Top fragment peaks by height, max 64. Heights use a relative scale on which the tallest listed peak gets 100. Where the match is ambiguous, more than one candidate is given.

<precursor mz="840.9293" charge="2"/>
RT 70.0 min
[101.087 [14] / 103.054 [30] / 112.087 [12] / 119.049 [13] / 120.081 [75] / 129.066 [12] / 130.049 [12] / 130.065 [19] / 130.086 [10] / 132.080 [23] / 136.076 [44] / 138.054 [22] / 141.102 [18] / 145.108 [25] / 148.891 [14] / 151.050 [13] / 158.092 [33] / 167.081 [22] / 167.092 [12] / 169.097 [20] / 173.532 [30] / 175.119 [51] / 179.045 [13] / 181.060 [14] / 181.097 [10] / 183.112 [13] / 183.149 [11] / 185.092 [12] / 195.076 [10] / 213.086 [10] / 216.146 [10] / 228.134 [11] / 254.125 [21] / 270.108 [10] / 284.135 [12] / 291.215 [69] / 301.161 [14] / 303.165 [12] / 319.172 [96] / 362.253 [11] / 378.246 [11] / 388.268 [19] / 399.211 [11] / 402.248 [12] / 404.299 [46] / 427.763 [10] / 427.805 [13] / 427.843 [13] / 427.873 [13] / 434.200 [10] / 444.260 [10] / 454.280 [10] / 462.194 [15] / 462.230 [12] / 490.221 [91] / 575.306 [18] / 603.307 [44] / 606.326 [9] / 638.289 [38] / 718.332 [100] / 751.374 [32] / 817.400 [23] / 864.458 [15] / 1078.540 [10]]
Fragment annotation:
175.12 → y1
319.17 → y3
434.20 → y4
638.29 → y6
751.37 → y7
864.46 → y8
216.15 → b1
490.22 → b3
603.31 → b4
718.33 → b5
817.40 → b6
158.09 → y1-NH3
301.16 → y3-H2O
462.23 → a3
575.31 → a4
228.13 → int(NL)
112.09 → imm(R-NH3)
120.08 → imm(F)
145.11 → intact tag
Best candidate: (itraq4)-AC(cam)NLDVILGFDGSR 99%
Precursor mass error: +1.0 ppm; Bonds covered: 10 of 13; Neutral mass: 1679.844 Da; Order taken from the database: C2-N3, G9-F10, G12-S13

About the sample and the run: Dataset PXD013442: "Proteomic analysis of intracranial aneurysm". The sample was obtained from Homo sapiens. Protease for the digest: trypsin. The mass spectrometer used was LTQ Orbitrap, with HCD as the fragmentation method.